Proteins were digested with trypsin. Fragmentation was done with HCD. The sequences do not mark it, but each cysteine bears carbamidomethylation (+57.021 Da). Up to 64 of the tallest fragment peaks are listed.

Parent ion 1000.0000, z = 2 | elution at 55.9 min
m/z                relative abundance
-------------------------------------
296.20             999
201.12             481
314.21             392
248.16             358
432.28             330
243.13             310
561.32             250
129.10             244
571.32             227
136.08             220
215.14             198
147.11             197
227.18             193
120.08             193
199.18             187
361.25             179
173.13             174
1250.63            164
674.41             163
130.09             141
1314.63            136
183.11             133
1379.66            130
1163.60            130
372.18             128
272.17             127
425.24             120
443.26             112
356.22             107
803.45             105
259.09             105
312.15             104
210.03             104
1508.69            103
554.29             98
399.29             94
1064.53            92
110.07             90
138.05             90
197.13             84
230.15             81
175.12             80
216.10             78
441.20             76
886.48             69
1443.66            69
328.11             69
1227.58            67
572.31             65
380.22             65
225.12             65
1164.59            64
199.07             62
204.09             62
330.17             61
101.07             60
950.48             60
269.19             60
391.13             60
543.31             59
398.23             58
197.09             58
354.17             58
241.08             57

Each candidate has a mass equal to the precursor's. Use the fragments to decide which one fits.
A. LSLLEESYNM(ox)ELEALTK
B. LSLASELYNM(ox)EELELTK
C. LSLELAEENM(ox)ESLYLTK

LSLLEESYNM(ox)ELEALTK, candidate A.

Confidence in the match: 99%
Identified fragments: 296.20 = b3-H2O+; 201.12 = b2+; 314.21 = b3+; 248.16 = y2+; 432.28 = y4+; 243.13 = int LE; 561.32 = y5+; 129.10 = y1-H2O+; 136.08 = imm(Y); 215.14 = int LT; 147.11 = y1+; 227.18 = int LL; 199.18 = int LL-CO; 361.25 = y3+; 173.13 = a2+; 1250.63 = y11-CH4SO+; 674.41 = y6+; 130.09 = y1-NH3+; 1314.63 = y11+; 183.11 = b2-H2O+; 1379.66 = y12-CH4SO+; 372.18 = int LEE; 356.22 = int LLE; 803.45 = y7+; 259.09 = int EE; 1064.53 = y9+; 197.13 = int LT-H2O; 230.15 = y2-H2O+; 1443.66 = y12+; 225.12 = int LE-H2O; 950.48 = y8+; 391.13 = int NM(ox)E; 543.31 = y5-H2O+; 354.17 = int LEE-H2O; 241.08 = int EE-H2O